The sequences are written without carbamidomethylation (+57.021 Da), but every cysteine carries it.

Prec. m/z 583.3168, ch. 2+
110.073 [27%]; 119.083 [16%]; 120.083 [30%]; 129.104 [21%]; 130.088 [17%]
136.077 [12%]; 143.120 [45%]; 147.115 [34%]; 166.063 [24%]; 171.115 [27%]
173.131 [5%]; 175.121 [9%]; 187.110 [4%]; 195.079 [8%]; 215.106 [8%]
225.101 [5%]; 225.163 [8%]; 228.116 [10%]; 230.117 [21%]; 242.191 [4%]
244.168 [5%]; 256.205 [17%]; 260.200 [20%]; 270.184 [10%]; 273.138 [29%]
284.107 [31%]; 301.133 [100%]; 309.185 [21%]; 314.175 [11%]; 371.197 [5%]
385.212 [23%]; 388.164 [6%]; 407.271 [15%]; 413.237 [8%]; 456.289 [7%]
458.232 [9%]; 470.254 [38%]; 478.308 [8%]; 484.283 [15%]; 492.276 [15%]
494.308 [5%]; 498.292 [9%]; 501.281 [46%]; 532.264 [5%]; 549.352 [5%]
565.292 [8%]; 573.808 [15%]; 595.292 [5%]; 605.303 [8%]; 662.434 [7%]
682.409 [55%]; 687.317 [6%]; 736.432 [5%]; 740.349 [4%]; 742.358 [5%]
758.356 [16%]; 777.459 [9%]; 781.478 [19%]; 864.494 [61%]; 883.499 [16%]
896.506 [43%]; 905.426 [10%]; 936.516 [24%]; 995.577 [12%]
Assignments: 301.133 -> b2 | 864.494 -> y8 | 501.281 -> y9++ | 147.115 -> y1 | 120.083 -> imm. F | 273.138 -> a2 | 110.073 -> imm. H | 129.104 -> y1-H2O | 260.200 -> y2 | 130.088 -> y1-NH3 | 758.356 -> b7 | 407.271 -> y3 | 492.276 -> y9-H2O++ | 573.808 -> parent-H2O++ | 136.077 -> imm. Y | 905.426 -> b8 | 777.459 -> y7 | 478.308 -> y4 | 662.434 -> y6 | 388.164 -> b3 | 687.317 -> b6 | 371.197 -> int. DLAA | 225.101 -> int. HS | 740.349 -> b7-H2O | 242.191 -> y2-H2O
Suggested sequence: YHSDLAAFLK as its M+1 isotope, probability 0.90
Mods: none; Formula: C55H81N13O15; Matched intensity: 46%; Precursor neutral mass: 1164.619 Da (M+1 peak); Residues whose order the peaks leave open: L5-A6
Apparently also in the isolation window: GLVDVVIGTHR [z=2] - 171.115 -> b2 | 175.121 -> y1 | 270.184 -> b3 | 385.212 -> b4 | 470.254 -> y4 | 484.283 -> b5 | 682.409 -> y6 | 781.478 -> y7 | 896.506 -> y8 | 995.577 -> y9

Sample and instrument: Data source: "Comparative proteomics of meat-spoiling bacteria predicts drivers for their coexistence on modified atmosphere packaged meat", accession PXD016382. Sample details: material: bacterial cells; medium: meat simulation medium; time: exponential growth phase. Protease used: trypsin. The instrument was Q Exactive HF-X, and the fragmentation method was HCD.